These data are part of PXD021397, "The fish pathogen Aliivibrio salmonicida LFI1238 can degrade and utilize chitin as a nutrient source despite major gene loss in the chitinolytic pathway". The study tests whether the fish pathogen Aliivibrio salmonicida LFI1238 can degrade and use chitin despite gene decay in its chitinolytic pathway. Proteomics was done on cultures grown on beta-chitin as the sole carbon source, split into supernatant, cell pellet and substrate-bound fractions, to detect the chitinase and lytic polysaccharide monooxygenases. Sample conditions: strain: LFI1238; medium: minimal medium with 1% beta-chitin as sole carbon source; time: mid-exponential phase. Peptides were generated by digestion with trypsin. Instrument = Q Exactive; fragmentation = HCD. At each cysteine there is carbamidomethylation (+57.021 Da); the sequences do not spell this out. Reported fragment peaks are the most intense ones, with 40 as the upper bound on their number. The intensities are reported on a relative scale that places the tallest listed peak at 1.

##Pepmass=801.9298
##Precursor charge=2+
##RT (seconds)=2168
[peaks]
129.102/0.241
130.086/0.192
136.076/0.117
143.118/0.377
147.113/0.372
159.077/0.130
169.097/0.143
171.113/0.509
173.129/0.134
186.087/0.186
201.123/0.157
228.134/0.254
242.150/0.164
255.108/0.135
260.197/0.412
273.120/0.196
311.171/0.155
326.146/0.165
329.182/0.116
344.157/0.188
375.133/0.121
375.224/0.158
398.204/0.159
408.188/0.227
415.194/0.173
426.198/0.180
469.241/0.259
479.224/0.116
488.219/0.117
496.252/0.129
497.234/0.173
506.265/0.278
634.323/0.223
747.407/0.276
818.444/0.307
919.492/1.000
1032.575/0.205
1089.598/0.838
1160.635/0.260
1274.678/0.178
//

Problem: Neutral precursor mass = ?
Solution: (m/z − 1.00728) × 2 = 1601.845 Da.

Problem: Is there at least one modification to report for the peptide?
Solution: Negative.

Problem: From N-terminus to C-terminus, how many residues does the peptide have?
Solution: Number of residues: 16.

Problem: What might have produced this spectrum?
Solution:
1. VAGTNAGITALQMDIK, near certain

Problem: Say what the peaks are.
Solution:
- y1, 147.113
- y2, 260.197
- y3, 375.224
- y4, 506.265
- y5, 634.323
- y6, 747.407
- y7, 818.444
- y8, 919.492
- y9, 1032.575
- y10, 1089.598
- y11, 1160.635
- y12, 1274.678
- b2, 171.113
- b3, 228.134
- b4, 329.182
- y1-H2O, 129.102
- y1-NH3, 130.086
- b4-H2O, 311.171
- b5-NH3, 426.198
- b6-H2O, 496.252
- b6-NH3, 497.234
- a2, 143.118
- GT internal, 159.077
- NA internal, 186.087
- LQ internal, 242.150
- GTN-H2O internal, 255.108
- GTN internal, 273.120
- AGTN internal, 344.157
- QMD internal, 375.133
- LQMD internal, 488.219

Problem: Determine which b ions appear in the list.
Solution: b2, b3 and b4.